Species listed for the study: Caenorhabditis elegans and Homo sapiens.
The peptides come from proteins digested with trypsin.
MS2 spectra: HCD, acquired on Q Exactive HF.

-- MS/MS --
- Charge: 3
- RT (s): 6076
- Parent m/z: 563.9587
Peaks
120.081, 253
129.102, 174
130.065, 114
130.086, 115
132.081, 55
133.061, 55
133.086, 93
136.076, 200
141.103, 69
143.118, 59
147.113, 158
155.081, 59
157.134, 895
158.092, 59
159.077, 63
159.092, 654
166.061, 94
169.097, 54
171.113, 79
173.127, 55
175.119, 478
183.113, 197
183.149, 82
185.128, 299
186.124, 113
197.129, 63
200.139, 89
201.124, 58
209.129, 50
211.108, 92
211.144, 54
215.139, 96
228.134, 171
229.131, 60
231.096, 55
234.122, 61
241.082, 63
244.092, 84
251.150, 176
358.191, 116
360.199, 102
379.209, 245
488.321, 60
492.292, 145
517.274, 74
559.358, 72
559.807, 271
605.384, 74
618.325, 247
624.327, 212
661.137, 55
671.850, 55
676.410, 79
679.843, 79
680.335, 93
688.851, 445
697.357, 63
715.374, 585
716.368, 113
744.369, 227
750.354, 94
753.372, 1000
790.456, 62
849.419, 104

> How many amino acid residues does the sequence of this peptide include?
Length: 14 residues.

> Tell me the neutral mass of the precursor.
Mass (neutral) 1688.854 Da, computed as (m/z − 1.00728) × 3.

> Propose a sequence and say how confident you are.
1. ALEEELRVNFENAR: confident, 99%

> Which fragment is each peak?
120.081  immonium F
157.134  a2
158.092  y1-NH3
175.119  y1
185.128  b2
229.131  y2-NH3
244.092  internal EN
360.199  y3
559.807  y9^2
624.327  y10^2
679.843  y11-H2O^2
680.335  y11-NH3^2
688.851  y11^2
744.369  y12-H2O^2
750.354  y6
753.372  y12^2
849.419  y7
Probable co-eluting peptide: IHQILANWPTENVR, charge 3, m/z 564.31; its peaks: b2 251.150, b3 379.209, b4 492.292, y4 517.274, y5 618.325, b6 676.410, y6 715.374, b7 790.456